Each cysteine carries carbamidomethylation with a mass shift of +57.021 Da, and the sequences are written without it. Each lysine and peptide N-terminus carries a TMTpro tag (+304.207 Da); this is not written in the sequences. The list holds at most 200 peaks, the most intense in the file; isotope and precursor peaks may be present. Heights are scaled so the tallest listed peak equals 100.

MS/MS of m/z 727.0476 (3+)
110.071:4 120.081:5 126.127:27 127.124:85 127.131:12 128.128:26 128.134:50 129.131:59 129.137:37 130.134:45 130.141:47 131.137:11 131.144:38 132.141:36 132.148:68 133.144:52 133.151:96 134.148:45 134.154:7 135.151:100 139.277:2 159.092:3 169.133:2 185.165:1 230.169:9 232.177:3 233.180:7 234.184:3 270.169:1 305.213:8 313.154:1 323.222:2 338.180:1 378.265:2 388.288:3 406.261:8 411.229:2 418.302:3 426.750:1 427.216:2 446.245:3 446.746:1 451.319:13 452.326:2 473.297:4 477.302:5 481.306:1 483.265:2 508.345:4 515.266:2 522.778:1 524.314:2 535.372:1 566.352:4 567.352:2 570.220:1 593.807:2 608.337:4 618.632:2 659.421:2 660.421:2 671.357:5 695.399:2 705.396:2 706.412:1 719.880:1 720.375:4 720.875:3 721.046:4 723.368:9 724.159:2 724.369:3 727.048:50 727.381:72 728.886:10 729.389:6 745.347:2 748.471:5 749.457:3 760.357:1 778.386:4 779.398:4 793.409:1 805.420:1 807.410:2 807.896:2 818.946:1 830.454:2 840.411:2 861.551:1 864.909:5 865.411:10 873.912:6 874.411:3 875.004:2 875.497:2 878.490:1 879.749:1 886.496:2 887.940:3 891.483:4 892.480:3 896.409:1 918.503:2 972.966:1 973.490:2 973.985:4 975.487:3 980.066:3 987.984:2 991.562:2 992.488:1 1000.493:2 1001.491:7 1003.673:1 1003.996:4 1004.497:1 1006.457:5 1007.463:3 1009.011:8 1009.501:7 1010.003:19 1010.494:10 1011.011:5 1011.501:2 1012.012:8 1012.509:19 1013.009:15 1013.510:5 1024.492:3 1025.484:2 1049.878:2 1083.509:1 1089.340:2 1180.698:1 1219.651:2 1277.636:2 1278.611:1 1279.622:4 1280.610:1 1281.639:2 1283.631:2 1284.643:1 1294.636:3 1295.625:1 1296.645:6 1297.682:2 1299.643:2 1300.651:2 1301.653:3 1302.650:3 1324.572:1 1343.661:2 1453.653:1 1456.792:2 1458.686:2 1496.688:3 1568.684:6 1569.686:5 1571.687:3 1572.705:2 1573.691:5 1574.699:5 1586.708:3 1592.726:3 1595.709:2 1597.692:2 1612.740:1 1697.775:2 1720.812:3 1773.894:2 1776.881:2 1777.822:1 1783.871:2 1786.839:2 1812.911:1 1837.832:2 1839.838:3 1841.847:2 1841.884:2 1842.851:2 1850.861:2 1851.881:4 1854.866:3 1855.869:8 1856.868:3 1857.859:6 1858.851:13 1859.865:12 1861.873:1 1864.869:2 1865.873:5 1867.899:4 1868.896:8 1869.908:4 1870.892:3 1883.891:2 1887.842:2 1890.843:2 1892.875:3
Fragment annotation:
  126.127 reporter ion
  127.124 reporter ion
  127.131 reporter ion
  128.128 reporter ion
  128.134 reporter ion
  129.131 reporter ion
  129.137 reporter ion
  130.134 reporter ion
  130.141 reporter ion
  131.137 reporter ion
  131.144 reporter ion
  132.141 reporter ion
  132.148 reporter ion
  133.144 reporter ion
  133.151 reporter ion
  134.148 reporter ion
  134.154 reporter ion
  135.151 reporter ion
  159.092 immonium W
  305.213 whole tag
  378.265 a1
  406.261 b1
  451.319 y1
  452.326 y1 isotope
  477.302 b2
  566.352 y2
  567.352 y2 isotope
  608.337 b3
  719.880 y9-H2O 2+
  720.375 y9-NH3 2+
  720.875 y9-NH3 2+ isotope
  721.046 precursor-H2O 3+
  723.368 b4
  724.369 b4 isotope
  727.048 precursor 3+
  727.381 precursor 3+ isotope
  728.886 y9 2+
  729.389 y9 2+ isotope
  830.454 y4
  1456.792 y9
  1773.894 y12
Proposed sequence: TAMDQALQWLEDK + a sodium ion in place of a proton (+21.982 Da) (site open)
P(correct): 0.90

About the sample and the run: Sample source (organism): Homo sapiens. Sample details: run type: fraction series; material: spinal cord tissue; extract: high-pH reversed-phase peptide fraction; fraction: 86. Proteins were proteolysed with trypsin. Setup: Orbitrap Astral, HCD.